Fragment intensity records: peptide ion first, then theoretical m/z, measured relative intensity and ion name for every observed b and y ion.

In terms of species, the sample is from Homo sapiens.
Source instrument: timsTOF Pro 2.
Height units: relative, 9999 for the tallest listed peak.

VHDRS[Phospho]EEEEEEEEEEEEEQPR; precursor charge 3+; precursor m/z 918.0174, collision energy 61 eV
    1707.60   1269 <b13>
    1690.66   2539 <y13>
    1578.56   2539 <b12>
    1561.61   914 <y12>
    1449.52   2539 <b11>
    1432.57   2588 <y11>
    1326.99   2284 <y20(2+)>
    1320.47   1167 <b10>
    1303.53   1218 <y10>
    1258.46   2081 <y19(2+)>
    1240.94   3806 <b19(2+)>
    1191.43   1269 <b9>
    1176.91   3047 <b18(2+)>
    1174.49   6293 <y9>
    1112.39   3095 <b17(2+)>
    1062.39   3047 <b8>
    1047.87   1726 <b16(2+)>
    1045.44   1980 <y8>
    1039.40   5429 <y16(2+)>
    983.35   3147 <b15(2+)>
    933.35   2639 <b7>
    918.83   2539 <b14(2+)>
    916.40   9848 <y7>
    854.30   4213 <b13(2+)>
    804.30   3349 <b6>
    789.78   5888 <b12(2+)>
    787.36   7817 <y6>
    725.26   5024 <b11(2+)>
    716.79   4365 <y11(2+)>
    675.26   3552 <b5>
    660.74   9999 <b10(2+)>
    658.32   5786 <y5>
    596.22   5585 <b9(2+)>
    587.75   4873 <y9(2+)>
    531.70   8427 <b8(2+)>
    529.27   5331 <y4>
    508.26   3147 <b4>
    467.18   2639 <b7(2+)>
    400.23   4314 <y3>
    394.18   2335 <y6(2+)>
    352.16   2182 <b3>
    338.13   3198 <b5(2+)>
    272.17   3401 <y2>
    237.13   5634 <b2>
    175.12   4975 <y1>

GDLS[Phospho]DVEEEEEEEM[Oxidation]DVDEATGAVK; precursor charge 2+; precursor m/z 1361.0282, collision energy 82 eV
    1796.74   4333 <y16>
    1409.61   3750 <y13>
    1280.57   4250 <y12>
    1183.40   1916 <b10>
    1151.52   1500 <y11>
    1054.36   4167 <b9>
    1004.49   4167 <y10>
    889.46   4416 <y9>
    796.28   1999 <b7>
    790.39   9999 <y8>
    675.37   4665 <y7>
    667.23   3833 <b6>
    568.17   4167 <b5>
    546.32   5165 <y6>
    475.29   8749 <y5>
    374.24   4250 <y4>
    317.22   5000 <y3>

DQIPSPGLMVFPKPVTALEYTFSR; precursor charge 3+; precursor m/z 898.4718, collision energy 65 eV
    1655.88   4831 <y14>
    1508.81   4746 <y13>
    1283.66   763 <y11>
    1282.65   3899 <b12>
    1186.61   3728 <y10>
    1169.12   9999 <y21(2+)>
    1120.59   4914 <y20(2+)>
    1087.54   6103 <y9>
    1077.08   1780 <y19(2+)>
    915.46   3899 <y7>
    828.44   5507 <y14(2+)>
    802.37   5932 <y6>
    754.91   3559 <y13(2+)>
    673.33   3728 <y5>
    458.23   2033 <y7(2+)>
    409.22   6186 <y3>
    357.18   2373 <b3>
    244.09   7289 <b2>

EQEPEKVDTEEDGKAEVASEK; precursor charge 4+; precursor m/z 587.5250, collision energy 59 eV
    1606.74   5566 <y15>
    1314.57   3825 <b11>
    1291.60   2783 <y12>
    1185.53   1999 <b10>
    1162.56   1739 <y11>
    1033.52   1826 <y10>
    918.49   4521 <y9>
    803.88   2261 <y15(2+)>
    733.37   7563 <y7>
    696.83   8954 <y13(2+)>
    662.34   5043 <y6>
    646.30   5654 <y12(2+)>
    533.29   6347 <y5>
    484.20   8608 <b4>
    459.75   782 <y9(2+)>
    434.22   9999 <y4>
    371.17   5654 <b6(2+)>
    363.19   6523 <y3>
    276.16   9389 <y2>
    258.11   2868 <b2>

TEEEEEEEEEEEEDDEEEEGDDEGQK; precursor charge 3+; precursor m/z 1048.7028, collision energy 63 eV
    1881.66   1529 <y16>
    1880.62   995 <b15>
    1765.59   558 <b14>
    1752.62   243 <y15>
    1650.57   971 <b13>
    1623.58   2306 <y14>
    1521.52   898 <b12>
    1494.54   1407 <y13>
    1392.48   1383 <b11>
    1379.51   971 <y12>
    1328.46   1942 <y22(2+)>
    1264.48   1165 <y11>
    1263.94   898 <y21(2+)>
    1263.44   1601 <b10>
    1199.42   1213 <y20(2+)>
    1135.44   3423 <y10>
    1134.90   1699 <y19(2+)>
    1134.40   2160 <b9>
    1070.38   1335 <y18(2+)>
    1006.40   2306 <y9>
    1005.86   2232 <y17(2+)>
    1005.35   2500 <b8>
    941.34   1189 <y16(2+)>
    877.35   6796 <y8>
    876.81   1311 <y15(2+)>
    876.31   2790 <b7>
    812.29   1699 <y14(2+)>
    748.31   9999 <y7>
    747.77   1869 <y13(2+)>
    747.27   4926 <b6>
    691.29   4416 <y6>
    690.26   1918 <y12(2+)>
    632.74   1699 <y11(2+)>
    618.23   4926 <b5>
    576.26   5097 <y5>
    568.22   1577 <y10(2+)>
    503.70   1286 <y9(2+)>
    489.18   7231 <b4>
    461.24   4804 <y4>
    439.18   1869 <y8(2+)>
    360.14   3762 <b3>
    332.19   4804 <y3>
    275.17   1505 <y2>
    231.10   3447 <b2>

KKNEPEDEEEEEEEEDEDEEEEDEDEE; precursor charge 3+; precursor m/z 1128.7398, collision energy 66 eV
    1988.77   1438 <b16>
    1898.59   1999 <y15>
    1873.75   316 <b15>
    1769.55   1789 <y14>
    1744.70   1578 <b14>
    1640.51   1509 <y13>
    1619.08   2771 <b26(2+)>
    1615.66   632 <b13>
    1554.56   5195 <b25(2+)>
    1511.47   2035 <y12>
    1497.04   4035 <b24(2+)>
    1486.62   1614 <b12>
    1432.52   1719 <b23(2+)>
    1396.44   1193 <y11>
    1375.01   4316 <b22(2+)>
    1357.58   1158 <b11>
    1310.49   4492 <b21(2+)>
    1267.40   2597 <y10>
    1245.97   1684 <b20(2+)>
    1228.53   1754 <b10>
    1181.45   3894 <b19(2+)>
    1152.37   2842 <y9>
    1116.92   2070 <b18(2+)>
    1099.49   2842 <b9>
    1059.41   3369 <b17(2+)>
    1023.33   3403 <y8>
    994.89   3264 <b16(2+)>
    970.45   3437 <b8>
    937.38   6000 <b15(2+)>
    894.28   3894 <y7>
    872.86   2876 <b14(2+)>
    841.41   7997 <b7>
    808.33   9999 <b13(2+)>
    765.24   6738 <y6>
    743.81   5405 <b12(2+)>
    726.38   2315 <b6>
    679.29   8212 <b11(2+)>
    636.20   5790 <y5>
    614.77   8315 <b10(2+)>
    597.34   1088 <b5>
    550.25   9018 <b9(2+)>
    521.17   1930 <y4>
    500.28   5751 <b4>
    485.73   4069 <b8(2+)>
    421.21   2175 <b7(2+)>
    392.13   4736 <y3>
    371.24   1825 <b3>
    277.10   4560 <y2>
    257.20   316 <b2>

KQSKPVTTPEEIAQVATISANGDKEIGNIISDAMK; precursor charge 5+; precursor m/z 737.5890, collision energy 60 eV
    1604.79   2075 <y15>
    1537.82   849 <b14>
    1490.75   8774 <y14>
    1409.76   3208 <b13>
    1338.73   3208 <b12>
    1318.70   3020 <y12>
    1225.64   3962 <b11>
    1190.61   4433 <y11>
    1097.59   7734 <b21(2+)>
    1074.05   1792 <y21(2+)>
    1061.57   7074 <y10>
    1024.52   4150 <y20(2+)>
    989.00   5190 <y19(2+)>
    967.56   2925 <b9>
    948.48   4150 <y9>
    891.46   9999 <y8>
    881.94   8866 <y17(2+)>
    870.50   9525 <b8>
    854.47   2546 <b16(2+)>
    838.42   5756 <y16(2+)>
    818.95   6225 <b15(2+)>
    802.90   7167 <y15(2+)>
    777.42   1792 <y7>
    769.46   5092 <b7>
    769.41   6791 <b14(2+)>
    745.88   5849 <y14(2+)>
    705.39   7167 <b13(2+)>
    669.87   8207 <b12(2+)>
    668.41   4433 <b6>
    664.33   5375 <y6>
    659.86   5659 <y12(2+)>
    613.32   3962 <b11(2+)>
    595.81   4716 <y11(2+)>
    569.34   6039 <b5>
    551.25   9242 <y5>
    548.80   8300 <b10(2+)>
    472.29   6415 <b4>
    464.22   9433 <y4>
    435.76   6791 <b8(2+)>
    349.19   7358 <y3>
    344.19   7265 <b3>
    278.15   6699 <y2>
    147.11   4340 <y1>

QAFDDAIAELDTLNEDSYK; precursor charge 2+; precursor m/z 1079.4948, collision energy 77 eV
    1958.89   469 <y17>
    1811.82   781 <y16>
    1696.79   3593 <y15>
    1581.76   2656 <y14>
    1510.73   4895 <y13>
    1403.67   469 <b13>
    1397.64   8959 <y12>
    1326.61   2135 <y11>
    1290.58   1771 <b12>
    1197.56   2968 <y10>
    1084.48   3073 <y9>
    1074.51   2291 <b10>
    969.45   3125 <y8>
    961.43   3332 <b9>
    868.40   2187 <y7>
    832.38   2344 <b8>
    761.35   3230 <b7>
    755.32   9584 <y6>
    648.26   7499 <b6>
    641.28   2084 <y5>
    577.23   3281 <b5>
    512.24   7914 <y4>
    462.20   4843 <b4>
    397.21   9999 <y3>
    347.17   2707 <b3>
    310.18   3957 <y2>
    200.10   2344 <b2>

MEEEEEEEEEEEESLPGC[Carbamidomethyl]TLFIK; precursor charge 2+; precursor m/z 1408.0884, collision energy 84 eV
    1909.87   862 <y16>
    1880.67   767 <b15>
    1780.83   799 <y15>
    1767.59   1725 <b14>
    1680.56   287 <b13>
    1651.79   2236 <y14>
    1551.52   2108 <b12>
    1522.75   1373 <y13>
    1422.47   1182 <b11>
    1393.70   1916 <y12>
    1293.43   1182 <b10>
    1264.66   1629 <y11>
    1164.39   287 <b9>
    1135.62   2268 <y10>
    1048.59   1725 <y9>
    1035.35   1916 <b8>
    935.50   9999 <y8>
    906.30   1246 <b7>
    838.45   1725 <y7>
    781.43   2268 <y6>
    777.26   3579 <b6>
    648.22   4282 <b5>
    621.40   2971 <y5>
    520.35   3418 <y4>
    519.18   3674 <b4>
    407.27   3899 <y3>
    390.13   2619 <b3>
    261.09   2428 <b2>
    260.20   3481 <y2>